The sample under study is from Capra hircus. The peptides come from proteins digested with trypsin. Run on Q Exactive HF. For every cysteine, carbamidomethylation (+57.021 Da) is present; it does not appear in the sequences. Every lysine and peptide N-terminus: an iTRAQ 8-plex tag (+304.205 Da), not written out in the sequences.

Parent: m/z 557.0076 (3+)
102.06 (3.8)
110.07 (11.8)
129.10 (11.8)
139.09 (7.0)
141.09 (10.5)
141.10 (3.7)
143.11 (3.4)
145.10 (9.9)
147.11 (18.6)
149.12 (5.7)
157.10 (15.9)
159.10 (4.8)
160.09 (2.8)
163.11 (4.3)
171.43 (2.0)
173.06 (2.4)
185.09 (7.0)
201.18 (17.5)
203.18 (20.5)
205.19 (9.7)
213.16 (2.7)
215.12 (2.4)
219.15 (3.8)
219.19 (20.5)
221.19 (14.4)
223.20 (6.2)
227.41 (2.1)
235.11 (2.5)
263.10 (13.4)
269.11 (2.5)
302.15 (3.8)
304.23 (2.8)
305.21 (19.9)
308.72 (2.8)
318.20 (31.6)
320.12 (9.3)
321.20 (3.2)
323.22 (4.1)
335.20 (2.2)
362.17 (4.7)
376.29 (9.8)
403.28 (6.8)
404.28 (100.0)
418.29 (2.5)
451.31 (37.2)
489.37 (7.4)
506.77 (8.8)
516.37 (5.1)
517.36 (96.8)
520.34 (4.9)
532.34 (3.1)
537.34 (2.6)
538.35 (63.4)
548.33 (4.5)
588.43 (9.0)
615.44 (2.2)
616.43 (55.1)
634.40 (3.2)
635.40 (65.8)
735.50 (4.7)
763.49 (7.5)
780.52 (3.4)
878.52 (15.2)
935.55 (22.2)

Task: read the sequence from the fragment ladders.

Taking the precursor at m/z 557.0076 with its charge of 3+, we get a neutral mass of 1668.001 Da.

We read the y series from the C-terminus, starting from water plus a proton (19.018):
y1 451.31: +432.29 = K(+304.21)
y2 538.35: +87.04 = S
y3 635.40: +97.05 = P
Delta (MH+ - last y): 1033.61 = an open gap

b series, N-terminal residue first, counted from a proton (1.007):
b1 404.28: +403.27 = V with the terminal +304.21
b2 517.36: +113.08 = L/I
b3 616.43: +99.07 = V
b4 763.49: +147.06 = F
b5 878.52: +115.03 = D
b6 935.55: +57.03 = G

Joining the ladders at b 935.55 and y 635.40: 99.07 = V

VIVFDGVPSK matches; calculated mass 1668.007 Da. These steps cannot tell L from I.

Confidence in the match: very high
Annotation: 129.10 is internal GV-CO; 157.10 is internal GV; 173.06 is internal DG; 185.09 is internal PS; 213.16 is internal IV; 235.11 is internal FD-CO; 263.10 is internal FD; 305.21 is cleaved tag; 318.20 is y3²⁺; 320.12 is internal FDG; 376.29 is a1; 404.28 is b1; 451.31 is y1; 489.37 is a2; 517.36 is b2; 520.34 is y2-H2O; 538.35 is y2; 588.43 is a3; 616.43 is b3; 635.40 is y3; 735.50 is a4; 763.49 is b4; 878.52 is b5; 935.55 is b6